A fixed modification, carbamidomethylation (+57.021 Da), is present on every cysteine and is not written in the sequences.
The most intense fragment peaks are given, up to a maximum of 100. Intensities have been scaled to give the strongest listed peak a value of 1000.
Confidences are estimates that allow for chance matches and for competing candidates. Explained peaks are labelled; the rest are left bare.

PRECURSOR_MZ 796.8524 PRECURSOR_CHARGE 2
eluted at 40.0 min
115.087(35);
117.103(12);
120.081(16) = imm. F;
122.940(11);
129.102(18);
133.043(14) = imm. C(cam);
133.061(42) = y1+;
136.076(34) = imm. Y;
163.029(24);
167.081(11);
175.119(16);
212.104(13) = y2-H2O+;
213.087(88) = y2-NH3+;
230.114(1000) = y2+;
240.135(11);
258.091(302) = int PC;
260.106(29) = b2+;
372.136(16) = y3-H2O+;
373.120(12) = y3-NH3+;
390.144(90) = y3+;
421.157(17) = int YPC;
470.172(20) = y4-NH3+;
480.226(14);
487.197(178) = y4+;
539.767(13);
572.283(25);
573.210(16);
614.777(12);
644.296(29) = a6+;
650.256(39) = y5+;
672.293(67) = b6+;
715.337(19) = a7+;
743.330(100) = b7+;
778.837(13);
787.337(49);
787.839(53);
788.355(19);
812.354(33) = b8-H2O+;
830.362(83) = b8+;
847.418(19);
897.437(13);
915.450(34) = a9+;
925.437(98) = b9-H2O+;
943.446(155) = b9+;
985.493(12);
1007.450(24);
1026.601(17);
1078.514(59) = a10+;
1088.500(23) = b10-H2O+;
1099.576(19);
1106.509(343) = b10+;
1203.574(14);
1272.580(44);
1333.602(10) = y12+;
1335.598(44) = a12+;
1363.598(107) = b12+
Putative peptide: VCAGFHASLYPCPN
Match probability: 0.99
Alternative assignments: none in contention
Formula: C70H101N19O20S2; Monoisotopic mass: 1591.6912 Da; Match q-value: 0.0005; Precursor neutral mass: 1591.690 Da; Order not fixed by the main ion series: V1-C2, A3-H6

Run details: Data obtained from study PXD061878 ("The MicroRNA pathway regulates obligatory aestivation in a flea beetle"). Organism of origin: Psylliodes chrysocephalus. Experimental condition: material: whole body, adult females (pool of 4). Protein cleavage by trypsin. Instrument: Q Exactive (fragmentation by HCD).